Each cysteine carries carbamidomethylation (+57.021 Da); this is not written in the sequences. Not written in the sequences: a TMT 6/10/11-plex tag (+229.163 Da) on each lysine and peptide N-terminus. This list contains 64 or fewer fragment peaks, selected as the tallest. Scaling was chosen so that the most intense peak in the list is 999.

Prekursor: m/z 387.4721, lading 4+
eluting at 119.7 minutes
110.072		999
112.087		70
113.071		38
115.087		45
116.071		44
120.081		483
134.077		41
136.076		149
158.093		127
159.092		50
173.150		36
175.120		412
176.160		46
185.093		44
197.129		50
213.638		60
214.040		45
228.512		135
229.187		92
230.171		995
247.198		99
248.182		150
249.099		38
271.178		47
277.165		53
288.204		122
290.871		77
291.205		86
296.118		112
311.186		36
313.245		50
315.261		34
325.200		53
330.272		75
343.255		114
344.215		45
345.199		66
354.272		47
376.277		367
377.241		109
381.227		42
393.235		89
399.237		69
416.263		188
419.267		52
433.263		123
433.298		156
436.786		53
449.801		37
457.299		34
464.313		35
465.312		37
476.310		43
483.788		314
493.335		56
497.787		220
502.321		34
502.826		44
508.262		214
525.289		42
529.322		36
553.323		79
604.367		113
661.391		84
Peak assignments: 175.120 (y(1)) | 288.204 (y(2)) | 416.263 (y(3)) | 553.323 (y(4)) | 277.165 (y(4)++) | 393.235 (b(1)) | 508.262 (b(2)) | 433.263 (b(3)++) | 497.787 (b(4)++) | 158.093 (y(1)-NH3) | 271.178 (y(2)-NH3) | 399.237 (y(3)-NH3) | 110.072 (immonium H) | 112.087 (immonium R-NH3) | 136.076 (immonium Y) | 230.171 (tag ion)
What it could be:
1. YDKEHQIR, probability 99%
Elemental formula: C63[13C]8H113N17[15N]2O19 | Calculated monoisotopic mass: 1545.8669 Da | Error: -4.9 ppm | Bonds covered: 7 of 7 | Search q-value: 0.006 | Source protein: Phosphomannomutase (SEC53, P07283) | Protein positions: 154-161 | Taxon: Saccharomyces cerevisiae | Precursor neutral mass: 1545.859 Da

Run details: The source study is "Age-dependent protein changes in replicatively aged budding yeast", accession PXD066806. Sample source (organism): Saccharomyces cerevisiae. enzyme=trypsin. Instrument of acquisition: Q Exactive.